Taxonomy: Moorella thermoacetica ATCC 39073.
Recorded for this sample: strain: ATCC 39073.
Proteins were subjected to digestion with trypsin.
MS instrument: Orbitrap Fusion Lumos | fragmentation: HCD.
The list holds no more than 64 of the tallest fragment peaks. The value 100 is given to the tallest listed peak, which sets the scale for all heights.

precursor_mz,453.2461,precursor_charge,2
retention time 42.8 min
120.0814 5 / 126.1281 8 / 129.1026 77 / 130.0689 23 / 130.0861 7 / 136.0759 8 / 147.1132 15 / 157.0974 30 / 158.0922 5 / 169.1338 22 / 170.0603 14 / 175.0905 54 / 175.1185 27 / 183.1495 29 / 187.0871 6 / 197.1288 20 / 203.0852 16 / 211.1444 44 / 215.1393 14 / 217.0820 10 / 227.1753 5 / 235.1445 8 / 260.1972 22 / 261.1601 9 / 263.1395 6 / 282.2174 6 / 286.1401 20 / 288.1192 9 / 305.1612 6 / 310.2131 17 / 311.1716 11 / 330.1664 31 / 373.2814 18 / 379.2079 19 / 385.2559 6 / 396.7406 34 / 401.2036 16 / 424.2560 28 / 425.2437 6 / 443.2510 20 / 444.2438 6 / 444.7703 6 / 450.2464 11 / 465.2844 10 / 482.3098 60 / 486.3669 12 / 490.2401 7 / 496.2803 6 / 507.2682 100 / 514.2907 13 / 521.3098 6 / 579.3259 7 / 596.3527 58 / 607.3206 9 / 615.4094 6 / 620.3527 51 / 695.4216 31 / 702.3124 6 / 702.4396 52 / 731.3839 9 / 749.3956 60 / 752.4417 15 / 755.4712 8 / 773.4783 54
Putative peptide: GVEIGAGFR
Conf.: 99%
Close rivals: none
Modified residues: none | Molecular formula: C40H64N12O12 | Calculated monoisotopic mass: 904.4767 Da | Mass error: +1.1 ppm | Intensity explained: 32% | Bonds covered: 6 of 8 | Measured neutral mass: 904.478 Da
Fragment assignments: 120.0814 (Imm-F) | 129.1026 (a2) | 157.0974 (b2) | 158.0922 (y1-NH3) | 175.1185 (y1) | 286.1401 (b3) | 305.1612 (y2-NH3) | 379.2079 (y3) | 444.2438 (precursor-H2O++) | 450.2464 (y4) | 490.2401 (y5-NH3) | 507.2682 (y5) | 620.3527 (y6) | 749.3956 (y7)
Apparently also in the isolation window: MASEILLK/2 at m/z 452.76, with 147.1132 (y1) | 203.0852 (b2) | 260.1972 (y2) | 373.2814 (y3) | 486.3669 (y4) | 615.4094 (y5) | 702.4396 (y6) | 773.4783 (y7)